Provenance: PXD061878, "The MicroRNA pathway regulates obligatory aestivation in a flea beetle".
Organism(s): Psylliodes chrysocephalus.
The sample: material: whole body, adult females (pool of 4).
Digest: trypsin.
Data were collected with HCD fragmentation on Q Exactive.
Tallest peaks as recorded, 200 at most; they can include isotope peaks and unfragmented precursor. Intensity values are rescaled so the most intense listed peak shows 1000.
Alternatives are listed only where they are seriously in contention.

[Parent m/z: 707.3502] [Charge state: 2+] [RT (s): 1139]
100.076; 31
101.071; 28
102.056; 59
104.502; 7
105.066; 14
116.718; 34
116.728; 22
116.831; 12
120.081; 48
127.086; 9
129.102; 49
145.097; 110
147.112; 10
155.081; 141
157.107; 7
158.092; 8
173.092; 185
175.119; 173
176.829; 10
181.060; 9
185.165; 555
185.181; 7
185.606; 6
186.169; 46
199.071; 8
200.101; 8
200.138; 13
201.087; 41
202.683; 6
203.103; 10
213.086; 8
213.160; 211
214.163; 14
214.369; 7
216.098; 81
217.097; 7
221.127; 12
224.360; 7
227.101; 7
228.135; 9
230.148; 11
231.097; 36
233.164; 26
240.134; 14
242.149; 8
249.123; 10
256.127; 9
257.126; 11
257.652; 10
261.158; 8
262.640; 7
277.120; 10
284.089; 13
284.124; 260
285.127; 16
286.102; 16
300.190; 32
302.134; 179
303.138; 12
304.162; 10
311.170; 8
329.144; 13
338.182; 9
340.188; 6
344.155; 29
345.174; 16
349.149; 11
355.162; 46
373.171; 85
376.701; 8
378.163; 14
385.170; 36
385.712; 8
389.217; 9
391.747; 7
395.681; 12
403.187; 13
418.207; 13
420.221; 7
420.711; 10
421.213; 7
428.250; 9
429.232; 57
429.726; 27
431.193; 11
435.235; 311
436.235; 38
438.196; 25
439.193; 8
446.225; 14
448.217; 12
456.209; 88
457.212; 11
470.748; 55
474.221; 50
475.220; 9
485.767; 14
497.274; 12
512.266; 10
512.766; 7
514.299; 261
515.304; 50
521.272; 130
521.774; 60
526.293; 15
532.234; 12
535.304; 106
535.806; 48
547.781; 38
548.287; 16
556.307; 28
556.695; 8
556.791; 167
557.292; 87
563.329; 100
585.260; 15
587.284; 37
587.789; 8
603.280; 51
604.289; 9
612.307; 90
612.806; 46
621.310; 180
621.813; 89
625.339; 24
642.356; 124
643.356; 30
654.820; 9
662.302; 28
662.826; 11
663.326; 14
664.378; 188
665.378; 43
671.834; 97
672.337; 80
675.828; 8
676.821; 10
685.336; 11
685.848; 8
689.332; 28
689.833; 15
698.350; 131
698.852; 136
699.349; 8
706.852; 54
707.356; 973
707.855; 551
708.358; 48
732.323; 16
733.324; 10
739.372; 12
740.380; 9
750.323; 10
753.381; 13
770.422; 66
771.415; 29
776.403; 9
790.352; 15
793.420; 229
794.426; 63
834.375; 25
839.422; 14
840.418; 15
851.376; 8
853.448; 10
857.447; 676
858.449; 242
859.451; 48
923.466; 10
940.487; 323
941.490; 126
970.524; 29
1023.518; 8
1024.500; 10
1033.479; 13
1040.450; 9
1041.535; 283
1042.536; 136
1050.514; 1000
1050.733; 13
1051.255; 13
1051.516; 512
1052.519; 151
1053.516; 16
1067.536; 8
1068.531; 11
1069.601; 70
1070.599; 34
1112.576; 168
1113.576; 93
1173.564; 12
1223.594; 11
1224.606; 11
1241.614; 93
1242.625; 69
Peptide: ATEATFETKPYR (confident, 99%)
Mods: none | Formula: C63H96N16O21 | Calculated monoisotopic mass: 1412.6936 Da | Precursor error: -5.5 ppm | Bonds covered: 11 of 11 | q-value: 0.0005 | Protein: Pyruvate dehydrogenase E1 component subunit alpha (PSYICH_LOCUS2013, A0A9P0CGI7) | Species: Psylliodes chrysocephalus | Precursor neutral mass: 1412.686 Da | Peptide ends: one end was not made by the enzyme | Stretches of unproven order: none
Annotated peaks: 102.06 (imm E) | 120.08 (imm F) | 145.10 (a2) | 155.08 (b2-H2O) | 157.11 (y1-H2O) | 158.09 (y1-NH3) | 173.09 (b2) | 175.12 (y1) | 201.09 (int. EA) | 203.10 (int. TE-CO) | 213.09 (int. TE-H2O) | 221.13 (int. TF-CO) | 230.15 (int. TK) | 231.10 (int. TE) | 249.12 (int. TF) | 277.12 (int. FE) | 284.12 (b3-H2O) | 285.13 (b3-H2O M+1) | 302.13 (b3) | 303.14 (b3 M+1) | 338.18 (y2) | 345.17 (a4) | 355.16 (b4-H2O) | 373.17 (b4) | 378.16 (int. TFE) | 389.22 (int. KPY) | 418.21 (y3-NH3) | 435.24 (y3) | 436.24 (y3 M+1) | 446.23 (a5) | 456.21 (b5-H2O) | 457.21 (b5-H2O M+1) | 470.75 (y7^2) | 474.22 (b5) | 475.22 (b5 M+1) | 512.27 (y8-H2O^2) | 512.77 (y8-H2O^2 M+1) | 521.27 (y8^2) | 521.77 (y8^2 M+1) | 547.78 (y9-H2O^2) | 548.29 (y9-H2O^2 M+1) | 556.79 (y9^2) | 557.29 (y9^2 M+1) | 563.33 (y4) | 603.28 (b6-H2O) | 612.31 (y10-H2O^2) | 612.81 (y10-H2O^2 M+1) | 621.31 (y10^2) | 621.81 (y10^2 M+1) | 662.83 (y11-H2O^2) | 663.33 (y11-NH3^2) | 664.38 (y5) | 665.38 (y5 M+1) | 671.83 (y11^2) | 672.34 (y11^2 M+1) | 698.35 (precursor-H2O^2) | 698.85 (precursor-H2O^2 M+1) | 699.35 (precursor-H2O^2 M+2) | 707.36 (precursor^2) | 707.86 (precursor^2 M+1) | 708.36 (precursor^2 M+2) | 732.32 (b7-H2O) | 733.32 (b7-H2O M+1) | 750.32 (b7) | 793.42 (y6) | 794.43 (y6 M+1) | 851.38 (b8) | 923.47 (y7-NH3) | 940.49 (y7) | 941.49 (y7 M+1) | 1023.52 (y8-H2O) | 1024.50 (y8-NH3) | 1041.54 (y8) | 1042.54 (y8 M+1) | 1112.58 (y9) | 1113.58 (y9 M+1) | 1223.59 (y10-H2O) | 1224.61 (y10-H2O M+1) | 1241.61 (y10) | 1242.63 (y10 M+1)